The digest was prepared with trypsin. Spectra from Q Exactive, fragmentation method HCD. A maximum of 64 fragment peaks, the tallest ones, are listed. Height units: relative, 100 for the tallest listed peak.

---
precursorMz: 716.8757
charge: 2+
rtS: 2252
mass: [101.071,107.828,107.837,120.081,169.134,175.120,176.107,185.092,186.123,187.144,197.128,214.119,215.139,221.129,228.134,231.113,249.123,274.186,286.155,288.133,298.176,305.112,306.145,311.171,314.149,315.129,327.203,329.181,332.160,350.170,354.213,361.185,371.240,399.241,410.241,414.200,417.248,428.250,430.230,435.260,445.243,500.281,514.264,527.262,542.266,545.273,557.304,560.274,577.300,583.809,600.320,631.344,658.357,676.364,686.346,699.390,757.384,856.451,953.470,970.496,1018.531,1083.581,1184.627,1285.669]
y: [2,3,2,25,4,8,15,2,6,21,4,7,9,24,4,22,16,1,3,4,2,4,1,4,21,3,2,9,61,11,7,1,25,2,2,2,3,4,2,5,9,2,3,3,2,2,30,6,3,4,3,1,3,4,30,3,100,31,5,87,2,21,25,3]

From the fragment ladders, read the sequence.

Precursor m/z = 716.8757, charge = 2+, neutral mass = 1431.737 Da.

From a start of water plus a proton (19.018), the y ions read from the C-terminal end:
y1 175.120: +156.102 = R
y2 274.186: +99.066 = V
y3 371.240: +97.054 = P
y4 500.281: +129.041 = E
y5 557.304: +57.023 = G
y6 686.346: +129.042 = E
y7 757.384: +71.038 = A
y8 856.451: +99.067 = V
y9 970.496: +114.045 = N
y10 1083.581: +113.085 = L/I
y11 1184.627: +101.046 = T
y12 1285.669: +101.042 = T
The gap from the last y ion to the whole peptide (MH+) is 147.08, which corresponds to F

b ions: N-terminus first, starting mass one proton (1.007):
b2 249.123: +248.116 = perhaps F + T (order unknown)
b3 350.170: +101.047 = T
b5 577.300: +227.130 = perhaps A + R, or L/I + N, or Q + V (order unknown)
b6 676.364: +99.064 = V

Peptide match FTTINVAEGEPVR; calc. mass 1431.736 Da. Note that the steps do not separate L from I.

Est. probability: 99%
Annotated peaks: 120.08 Imm-F, 169.13 internal-PV-CO, 175.12 y1, 186.12 internal-NV-CO, 187.14 internal-TI-CO, 197.13 internal-PV, 214.12 internal-NV, 215.14 internal-TI, 221.13 a2, 228.13 internal-IN, 231.11 b2-H2O, 249.12 b2, 274.19 y2, 311.17 internal-TIN-H2O, 327.20 internal-INV, 329.18 internal-TIN, 332.16 b3-H2O, 350.17 b3, 354.21 y3-NH3, 371.24 y3, 414.20 internal-NVAE, 428.25 internal-TINV, 430.23 internal-TTIN, 445.24 b4-H2O, 500.28 y4, 557.30 y5, 560.27 b5-NH3, 577.30 b5, 583.81 y11-H2O++, 658.36 b6-H2O, 676.36 b6, 686.35 y6, 757.38 y7, 856.45 y8, 953.47 y9-NH3, 970.50 y9, 1083.58 y10, 1184.63 y11, 1285.67 y12